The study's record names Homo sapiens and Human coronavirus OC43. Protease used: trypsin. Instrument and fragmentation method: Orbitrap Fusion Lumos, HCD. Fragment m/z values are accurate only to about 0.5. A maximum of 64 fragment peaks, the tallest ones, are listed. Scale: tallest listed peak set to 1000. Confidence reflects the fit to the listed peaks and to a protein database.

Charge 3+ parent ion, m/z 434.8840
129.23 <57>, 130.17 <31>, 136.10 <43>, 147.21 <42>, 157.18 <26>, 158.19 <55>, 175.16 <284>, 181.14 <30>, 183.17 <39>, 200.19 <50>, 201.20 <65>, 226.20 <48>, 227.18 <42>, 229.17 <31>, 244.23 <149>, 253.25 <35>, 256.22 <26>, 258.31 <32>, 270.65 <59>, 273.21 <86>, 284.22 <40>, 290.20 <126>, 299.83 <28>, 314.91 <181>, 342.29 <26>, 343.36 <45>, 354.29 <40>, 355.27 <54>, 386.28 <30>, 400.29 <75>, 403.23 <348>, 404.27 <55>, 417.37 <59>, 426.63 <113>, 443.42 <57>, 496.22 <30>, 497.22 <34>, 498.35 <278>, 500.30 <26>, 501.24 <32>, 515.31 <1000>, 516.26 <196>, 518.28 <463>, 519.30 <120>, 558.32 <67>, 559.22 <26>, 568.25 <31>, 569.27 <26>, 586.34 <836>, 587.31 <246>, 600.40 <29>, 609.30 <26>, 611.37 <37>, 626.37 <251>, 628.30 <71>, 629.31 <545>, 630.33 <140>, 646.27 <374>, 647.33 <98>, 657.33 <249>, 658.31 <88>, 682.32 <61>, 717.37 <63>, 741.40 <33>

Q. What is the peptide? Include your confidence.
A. RVSGDAAQDLDR
Certainty: 0.99

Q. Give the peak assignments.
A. b5+ at 515.31 | b6+ at 586.34 | y5-NH3+ at 629.31 | y4+ at 518.28 | y5+ at 646.27 | y3+ at 403.23 | y1+ at 175.16 | b10-H2O++ or b5-NH3+ at 498.35 | b7+ at 657.33 | b6+ isotope at 587.31 | b5+ isotope at 516.26 | y5-NH3+ isotope at 630.33 | y2+ at 290.20 | y4+ isotope at 519.30 | y5+ isotope at 647.33 | b7+ isotope at 658.31 | y2-NH3+ at 273.21 | b4+ at 400.29 | y5-H2O+ at 628.30 | y6+ at 717.37 | y3+ isotope at 404.27 | b3+ at 343.36 | y4-NH3+ at 501.24 | y1-H2O+ at 157.18 | y4-H2O+ at 500.30 | b2+ at 256.22

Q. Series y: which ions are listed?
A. y1, y2, y3, y4, y5 and y6.

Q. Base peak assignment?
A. You are looking at b5+ at m/z 515.31, which corresponds to the first 5 residues (RVSGD), charge 1+.

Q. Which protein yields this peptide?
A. Insulin receptor substrate 2 (IRS2, Q9Y4H2, Homo sapiens), residues 558 to 569.